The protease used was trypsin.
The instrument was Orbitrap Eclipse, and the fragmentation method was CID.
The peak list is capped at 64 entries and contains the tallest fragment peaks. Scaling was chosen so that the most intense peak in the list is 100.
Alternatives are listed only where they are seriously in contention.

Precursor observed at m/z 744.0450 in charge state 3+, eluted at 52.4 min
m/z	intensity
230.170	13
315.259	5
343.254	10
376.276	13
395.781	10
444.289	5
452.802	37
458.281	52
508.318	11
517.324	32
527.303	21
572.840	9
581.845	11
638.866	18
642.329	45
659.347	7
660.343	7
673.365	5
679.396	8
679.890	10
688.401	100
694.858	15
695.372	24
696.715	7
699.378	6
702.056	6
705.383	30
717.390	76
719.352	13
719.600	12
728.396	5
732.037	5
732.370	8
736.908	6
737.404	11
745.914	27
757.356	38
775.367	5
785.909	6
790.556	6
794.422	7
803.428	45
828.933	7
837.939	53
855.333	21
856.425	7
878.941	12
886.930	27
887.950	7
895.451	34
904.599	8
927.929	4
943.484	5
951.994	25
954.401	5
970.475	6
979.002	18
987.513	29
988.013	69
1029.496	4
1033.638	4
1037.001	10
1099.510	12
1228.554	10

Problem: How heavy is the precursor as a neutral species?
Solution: 2229.113 Da [(m/z − 1.00728) × 3].

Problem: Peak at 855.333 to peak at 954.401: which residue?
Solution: The spacing comes out at 99.068. That corresponds to valine (V), residue mass 99.068.

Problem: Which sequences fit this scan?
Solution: [+229.1629]-IDS[+79.9663]DDVNEENGK[+229.1629]K[+229.1629] [99%]

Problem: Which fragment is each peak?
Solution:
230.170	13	intact tag
315.259	5	a1
343.254	10	b1
376.276	13	y1
395.781	10	y3^2
444.289	5	y4-17^2
452.802	37	y4^2
458.281	52	b2
508.318	11	y5-18^2
517.324	32	y5^2
527.303	21	b3-98
572.840	9	y6-18^2
581.845	11	y6^2
638.866	18	y7^2
642.329	45	b4-98
659.347	7	none
660.343	7	none
673.365	5	none
679.396	8	y8-18^2
679.890	10	y8-17^2
688.401	100	y8^2
694.858	15	none
695.372	24	none
696.715	7	none
699.378	6	none
702.056	6	none
705.383	30	none
717.390	76	none
719.352	13	none
719.600	12	none
728.396	5	none
732.037	5	none
732.370	8	none
736.908	6	y9-18^2
737.404	11	y9-17^2
745.914	27	y9^2
757.356	38	b5-98
775.367	5	none
785.909	6	none
790.556	6	y3
794.422	7	y10-18^2
803.428	45	y10^2
828.933	7	none
837.939	53	y11-98^2
855.333	21	b5
856.425	7	b6-98
878.941	12	b12-98^2
886.930	27	y11^2
887.950	7	none
895.451	34	y12-98^2
904.599	8	y4
927.929	4	b12^2
943.484	5	none
951.994	25	none
954.401	5	b6
970.475	6	b7-98
979.002	18	none
987.513	29	none
988.013	69	none
1029.496	4	none
1033.638	4	y5
1037.001	10	none
1099.510	12	b8-98
1228.554	10	b9-98

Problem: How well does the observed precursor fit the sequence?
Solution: Calc. m/z 744.0451, error -0.1 ppm.